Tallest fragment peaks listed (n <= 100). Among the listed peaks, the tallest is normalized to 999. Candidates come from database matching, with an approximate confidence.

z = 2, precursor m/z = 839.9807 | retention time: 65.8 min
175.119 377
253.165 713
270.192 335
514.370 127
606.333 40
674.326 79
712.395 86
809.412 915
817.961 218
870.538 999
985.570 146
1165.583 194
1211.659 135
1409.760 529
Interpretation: LRPTPEDNLEIILR (0.90)
Modifications: none
Theoretical neutral mass: 1677.9414 Da
Error: +3.3 ppm
Explained intensity: 92%
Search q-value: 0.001
Observed mass: 1677.947 Da
Stretches of unproven order: L1-R2, P3-T4, P5-E6, N8-E10
Annotation: 175.119 is y(1), 253.165 is b(2)-NH3, 270.192 is b(2), 514.370 is y(4), 606.333 is y(10)++, 809.412 is b(7), 870.538 is y(7), 985.570 is y(8), 1165.583 is b(10), 1211.659 is y(10), 1409.760 is y(12)

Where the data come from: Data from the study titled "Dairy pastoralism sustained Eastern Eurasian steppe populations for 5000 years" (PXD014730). Experimental condition: organism: Homo sapiens (ancient); material: dental calculus; extract: demineralized, SP3 protein extraction. Peptides were generated by digestion with trypsin. Source instrument: Q Exactive.